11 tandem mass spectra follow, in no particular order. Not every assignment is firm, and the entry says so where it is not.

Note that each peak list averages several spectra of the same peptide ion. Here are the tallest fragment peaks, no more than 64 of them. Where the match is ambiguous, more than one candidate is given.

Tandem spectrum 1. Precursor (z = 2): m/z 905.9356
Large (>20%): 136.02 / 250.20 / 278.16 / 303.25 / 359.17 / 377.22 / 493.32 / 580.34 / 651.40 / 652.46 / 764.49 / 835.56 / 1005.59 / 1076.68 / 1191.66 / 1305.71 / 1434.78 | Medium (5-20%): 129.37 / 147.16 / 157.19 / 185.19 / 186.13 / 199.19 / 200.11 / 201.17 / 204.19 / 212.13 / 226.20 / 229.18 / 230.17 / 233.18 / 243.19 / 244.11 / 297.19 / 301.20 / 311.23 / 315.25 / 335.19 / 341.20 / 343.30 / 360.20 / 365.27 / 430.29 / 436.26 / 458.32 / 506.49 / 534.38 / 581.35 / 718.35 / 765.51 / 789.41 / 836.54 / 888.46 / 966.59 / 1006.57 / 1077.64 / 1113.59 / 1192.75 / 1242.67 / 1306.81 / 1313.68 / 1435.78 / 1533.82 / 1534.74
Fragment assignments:
| m/z | ion |
|---|---|
| 147.16 | y(1) +K |
| 204.19 | y(2) +G |
| 335.19 | y(3) +M |
| 436.26 | y(4) +T |
| 493.32 | y(5) +G |
| 580.34 | y(6) +S |
| 651.40 | y(7) +A |
| 764.49 | y(8) +L |
| 835.56 | y(9) +A |
| 1005.59 | y(11) +VA |
| 1076.68 | y(12) +A |
| 1191.66 | y(13) +D |
| 1305.71 | y(14) +N |
| 1434.78 | y(15) +E |
| 1533.82 | y(16) +V |
| 278.16 | b(2) +NY |
| 377.22 | b(3) +V |
| 359.17 | b(3)-H2O |
| 718.35 | b(6)-NH3 |
| 789.41 | b(7)-NH3 |
| 888.46 | b(8)-NH3 |
| 250.20 | a(2) |
| 136.02 | imm. Y |
| 581.35 | y(6) 13C |
| 652.46 | y(7) 13C |
| 765.51 | y(8) 13C |
| 836.54 | y(9) 13C |
| 1006.57 | y(11) 13C |
| 1077.64 | y(12) 13C |
| 1192.75 | y(13) 13C |
| 1306.81 | y(14) 13C |
| 1435.78 | y(15) 13C |
| 1534.74 | y(16) 13C |
ID: NYVENDAVAALASGTMGK
Chance of being right: 99%
Chemical formula: C76H123N21O28S
Stretches of unproven order: N1-Y2, V8-A9

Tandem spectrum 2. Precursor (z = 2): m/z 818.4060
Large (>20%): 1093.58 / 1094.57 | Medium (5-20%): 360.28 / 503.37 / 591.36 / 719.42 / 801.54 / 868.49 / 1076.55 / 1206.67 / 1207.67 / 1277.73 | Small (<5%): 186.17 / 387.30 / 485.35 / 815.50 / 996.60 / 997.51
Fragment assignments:
| m/z | ion |
|---|---|
| 503.37 | y(4) |
| 868.49 | y(7) +YSD |
| 996.60 | y(8) +Q |
| 1093.58 | y(9) +P |
| 1206.67 | y(10) +L |
| 1277.73 | y(11) +A |
| 485.35 | y(4)-H2O |
| 1076.55 | y(9)-NH3 |
| 997.51 | y(8) 13C |
| 1094.57 | y(9) 13C |
| 1207.67 | y(10) 13C |
ID: MVQALPQYSDQIDK
Chance of being right: 90%
Chemical formula: C71H114N18O24S
Stretches of unproven order: M1-Q3, Y8-D10, Q11-K14

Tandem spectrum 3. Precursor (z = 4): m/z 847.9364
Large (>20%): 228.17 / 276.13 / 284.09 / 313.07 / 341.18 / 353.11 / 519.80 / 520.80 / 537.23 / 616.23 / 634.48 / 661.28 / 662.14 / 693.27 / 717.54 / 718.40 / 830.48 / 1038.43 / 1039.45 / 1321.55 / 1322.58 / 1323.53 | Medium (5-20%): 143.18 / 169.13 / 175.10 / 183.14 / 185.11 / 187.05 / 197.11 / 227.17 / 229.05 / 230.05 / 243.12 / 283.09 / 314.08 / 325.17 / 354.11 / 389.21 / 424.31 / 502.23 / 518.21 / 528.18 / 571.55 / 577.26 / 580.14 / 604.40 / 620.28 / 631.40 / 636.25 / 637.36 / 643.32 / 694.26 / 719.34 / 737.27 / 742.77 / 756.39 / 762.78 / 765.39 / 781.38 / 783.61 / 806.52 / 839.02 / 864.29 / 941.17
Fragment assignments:
| m/z | ion |
|---|---|
| 175.10 | y(1) +R |
| 528.18 | y(4) +SHE |
| 643.32 | y(5) +D |
| 756.39 | y(6) +L |
| 1038.43 | y(9) +PGQ |
| 519.80 | y(9)^2+ |
| 1321.55 | y(12) +PAD |
| 661.28 | y(12)^2+ |
| 228.17 | b(3) +LGG |
| 341.18 | b(4) +I |
| 537.23 | b(6) +PV |
| 693.27 | b(8) +GV |
| 806.52 | b(9) +I |
| 577.26 | y(10)^2+ or b(7)-NH3 |
| 694.26 | b(8) 13C |
| 1039.45 | y(9) 13C |
| 1322.58 | y(12) 13C |
ID: LGGIPVGVIAVETQTMM(+15.99)QLIPADPGQLDSHER
Chance of being right: 50%
Other contenders: LGGIPVGVIAVETQTM(+15.99)MQLIPADPGQLDSHER (prob. 40%)
The site of the modification is ambiguous.

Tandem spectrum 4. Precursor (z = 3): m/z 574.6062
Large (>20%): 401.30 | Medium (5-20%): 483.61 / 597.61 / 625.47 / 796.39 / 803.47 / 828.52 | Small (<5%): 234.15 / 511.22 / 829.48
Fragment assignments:
| m/z | ion |
|---|---|
| 401.30 | y(3) +LLR |
| 828.52 | y(7) |
| 483.61 | b(8)^2+ |
| 625.47 | y(5)-H2O |
| 796.39 | b(7)-H3PO4 |
| 829.48 | y(7) 13C |
ID: M(+15.99)LQHS(+79.97)NSANELLLR
Chance of being right: 40%
Other contenders: M(+15.99)LQHSNS(+79.97)ANELLLR (prob. 20%); other (prob. 40%)
The site of the modification is ambiguous.

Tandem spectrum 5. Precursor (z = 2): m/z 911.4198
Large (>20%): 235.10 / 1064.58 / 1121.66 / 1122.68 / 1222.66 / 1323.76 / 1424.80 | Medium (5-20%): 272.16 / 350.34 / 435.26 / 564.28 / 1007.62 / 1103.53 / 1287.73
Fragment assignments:
| m/z | ion |
|---|---|
| 1007.62 | y(8) |
| 1064.58 | y(9) +G |
| 1121.66 | y(10) +G |
| 1222.66 | y(11) +T |
| 1323.76 | y(12) +T |
| 1424.80 | y(13) +T |
| 235.10 | b(2) +M(+15.99)S |
| 1103.53 | y(10)-H2O |
| 1122.68 | y(10) 13C |
ID: M(+15.99)SYTTTGGFQSVELER
Chance of being right: 90%
Chemical formula: C77H120N20O29S
Stretches of unproven order: M1-S2, F9-R16

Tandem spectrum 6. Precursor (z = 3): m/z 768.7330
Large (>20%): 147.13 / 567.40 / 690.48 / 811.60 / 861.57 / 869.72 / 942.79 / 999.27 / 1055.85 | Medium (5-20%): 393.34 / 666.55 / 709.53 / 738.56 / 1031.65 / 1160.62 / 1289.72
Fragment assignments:
| m/z | ion |
|---|---|
| 147.13 | y(1) +K |
| 567.40 | y(4) +FWS |
| 666.55 | y(5) +V |
| 999.27 | y(17)^2+ |
| 1055.85 | y(18)^2+ +I |
| 869.72 | b(16)^2+ |
| 738.56 | b(7)-H2O |
| 393.34 | a(4) |
| 942.79 | y(16)^2+ or b(9) |
ID: PPIIYGDVSRPNPMTVFWSK
Chance of being right: 90%
Chemical formula: C108H162N26O28S
Stretches of unproven order: I4-T15, F17-S19

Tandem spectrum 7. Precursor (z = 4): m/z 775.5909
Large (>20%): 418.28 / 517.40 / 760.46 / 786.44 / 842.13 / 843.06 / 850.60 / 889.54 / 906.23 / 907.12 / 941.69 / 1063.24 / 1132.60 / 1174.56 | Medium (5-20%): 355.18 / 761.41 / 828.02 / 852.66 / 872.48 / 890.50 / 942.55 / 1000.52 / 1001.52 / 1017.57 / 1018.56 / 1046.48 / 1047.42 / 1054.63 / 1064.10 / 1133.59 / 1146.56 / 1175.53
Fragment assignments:
| m/z | ion |
|---|---|
| 418.28 | y(3) +KDR |
| 517.40 | y(4) +V |
| 760.46 | y(6) +NE |
| 889.54 | y(7) +E |
| 1017.57 | y(8) +Q |
| 1132.60 | y(9) +D |
| 872.48 | y(7)-NH3 |
| 1000.52 | y(8)-NH3 |
| 761.41 | y(6) 13C |
| 890.50 | y(7) 13C |
| 1001.52 | y(8)-NH3 13C |
| 1018.56 | y(8) 13C |
| 1133.59 | y(9) 13C |
ID: MEDERNTQQHQGGEQAQDQENEVKDR
Chance of being right: 60%
Other contenders: other (prob. 40%)

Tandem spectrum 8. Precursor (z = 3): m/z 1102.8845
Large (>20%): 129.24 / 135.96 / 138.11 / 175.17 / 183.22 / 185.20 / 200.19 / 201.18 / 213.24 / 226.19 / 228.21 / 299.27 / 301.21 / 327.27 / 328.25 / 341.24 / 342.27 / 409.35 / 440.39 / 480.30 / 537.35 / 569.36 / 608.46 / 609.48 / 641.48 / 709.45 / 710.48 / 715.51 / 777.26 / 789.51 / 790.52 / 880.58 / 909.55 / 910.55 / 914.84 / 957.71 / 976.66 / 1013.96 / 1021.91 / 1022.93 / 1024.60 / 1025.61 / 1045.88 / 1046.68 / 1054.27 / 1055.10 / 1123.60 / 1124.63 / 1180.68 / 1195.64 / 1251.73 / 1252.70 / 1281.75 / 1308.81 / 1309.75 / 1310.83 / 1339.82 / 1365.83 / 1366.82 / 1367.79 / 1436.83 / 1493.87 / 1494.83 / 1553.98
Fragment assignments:
| m/z | ion |
|---|---|
| 175.17 | y(1) +R |
| 409.35 | y(3) +YA |
| 537.35 | y(4) +Q |
| 608.46 | y(5) +A |
| 709.45 | y(6) +T |
| 909.55 | y(8) +SI |
| 1024.60 | y(9) +D |
| 1123.60 | y(10) +V |
| 1251.73 | y(12) +GA |
| 1308.81 | y(13) +G |
| 1365.83 | y(14) +G |
| 1436.83 | y(15) +A |
| 1493.87 | y(16) +G |
| 228.21 | b(2) +NL |
| 327.27 | b(3) +V |
| 1180.68 | b(11) |
| 1553.98 | b(14) +DQ(+0.98)E |
| 200.19 | a(2) |
| 299.27 | a(3) |
| 135.96 | imm. Y |
| 910.55 | y(8) 13C |
| 1252.70 | y(12) 13C |
| 1366.82 | y(14) 13C |
ID: NLVAQFGLLHSDQ(+0.98)ELFGAGGGAVDSITAQYAR
Chance of being right: 60%
Other contenders: NLVAQ(+0.98)FGLLHSDQELFGAGGGAVDSITAQYAR (prob. 35%)
The site of the modification is ambiguous.

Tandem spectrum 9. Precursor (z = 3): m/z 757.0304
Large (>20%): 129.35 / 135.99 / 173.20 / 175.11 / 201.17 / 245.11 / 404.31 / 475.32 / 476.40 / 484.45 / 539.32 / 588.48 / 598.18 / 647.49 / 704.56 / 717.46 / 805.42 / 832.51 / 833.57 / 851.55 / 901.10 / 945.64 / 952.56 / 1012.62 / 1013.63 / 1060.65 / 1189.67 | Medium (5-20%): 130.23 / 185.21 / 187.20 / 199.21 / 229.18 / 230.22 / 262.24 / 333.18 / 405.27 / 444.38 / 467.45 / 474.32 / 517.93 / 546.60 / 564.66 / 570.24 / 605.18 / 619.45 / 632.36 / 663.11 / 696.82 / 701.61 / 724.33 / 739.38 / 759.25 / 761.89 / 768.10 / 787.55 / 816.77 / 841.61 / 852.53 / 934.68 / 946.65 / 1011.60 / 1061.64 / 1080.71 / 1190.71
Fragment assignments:
| m/z | ion |
|---|---|
| 175.11 | y(1) +R |
| 262.24 | y(2) +S |
| 333.18 | y(3) +A |
| 404.31 | y(4) +A |
| 475.32 | y(5) +A |
| 588.48 | y(6) +L |
| 717.46 | y(7) +E |
| 832.51 | y(8) +D |
| 945.64 | y(9) +I |
| 1060.65 | y(10) +D |
| 1189.67 | y(11) +E |
| 484.45 | b(4) |
| 647.49 | b(5) +Y |
| 704.56 | b(6) +G |
| 851.55 | b(7) +M(+15.99) |
| 952.56 | b(8) +T |
| 1080.71 | b(9) +Q |
| 663.11 | b(11)^2+ +ED |
| 841.61 | b(14)^2+ +IDE |
| 768.10 | b(13)-H2O^2+ |
| 619.45 | a(5) |
| 476.40 | y(5) 13C |
| 833.57 | y(8) 13C |
| 852.53 | b(7) 13C |
| 946.65 | y(9) 13C |
| 1061.64 | y(10) 13C |
| 1190.71 | y(11) 13C |
ID: LRDVYGM(+15.99)TQEDIDELAAASR
Chance of being right: 99%
Chemical formula: C94H153N27O36S
Stretches of unproven order: L1-V4

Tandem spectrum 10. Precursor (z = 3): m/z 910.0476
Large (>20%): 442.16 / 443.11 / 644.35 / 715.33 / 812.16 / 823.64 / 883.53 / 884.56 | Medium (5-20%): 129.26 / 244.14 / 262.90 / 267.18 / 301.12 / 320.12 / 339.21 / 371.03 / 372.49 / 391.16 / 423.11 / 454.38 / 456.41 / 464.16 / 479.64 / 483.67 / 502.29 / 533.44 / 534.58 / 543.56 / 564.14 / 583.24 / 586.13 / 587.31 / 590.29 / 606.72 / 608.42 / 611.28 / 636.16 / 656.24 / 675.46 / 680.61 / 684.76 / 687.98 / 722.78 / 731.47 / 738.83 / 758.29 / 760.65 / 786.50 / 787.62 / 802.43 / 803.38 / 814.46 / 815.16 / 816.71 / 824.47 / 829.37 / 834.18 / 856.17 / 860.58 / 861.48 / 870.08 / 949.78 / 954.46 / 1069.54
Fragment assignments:
| m/z | ion |
|---|---|
| 244.14 | y(2) +PK |
| 301.12 | y(3) +G |
| 587.31 | y(7) |
| 644.35 | y(8) +G |
| 715.33 | y(9) +A |
| 786.50 | y(10) +A |
| 883.53 | y(11) +P |
| 442.16 | y(11)^2+ |
| 954.46 | y(12) +A |
| 423.11 | b(3) +MYQ |
| 608.42 | b(6) +GAG |
| 590.29 | b(6)-H2O |
| 267.18 | a(2) |
| 1069.54 | y(13) or b(11) |
| 884.56 | y(11) 13C |
ID: MYQGAGADM(+15.99)GAAAGM(+15.99)DEDAPAAGGSAAGPK
Chance of being right: 85%
Other contenders: other (prob. 15%)
Chemical formula: C109H170N32O44S3
Stretches of unproven order: M1-Q3, G4-G6, A7-D18, G24-A27, P29-K30

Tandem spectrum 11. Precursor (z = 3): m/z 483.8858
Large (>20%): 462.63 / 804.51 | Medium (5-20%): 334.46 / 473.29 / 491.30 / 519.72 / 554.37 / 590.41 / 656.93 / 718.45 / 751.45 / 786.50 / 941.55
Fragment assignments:
| m/z | ion |
|---|---|
| 804.51 | y(7) |
| 941.55 | y(8) +H |
| 473.29 | y(4)-NH3 |
| 519.72 | y(9)-H2O^2+ |
| 491.30 | b(4)-H2O |
| 462.63 | y(8)-H2O^2+ or y(8)-NH3^2+ |
ID: M(+15.99)FVDHSQVDAER
Chance of being right: 60%
Other contenders: other (prob. 40%)

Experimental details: Sampled organism(s): Zea mays. The spectra were recorded with HCD fragmentation. Fragment tolerance: 0.5 m/z.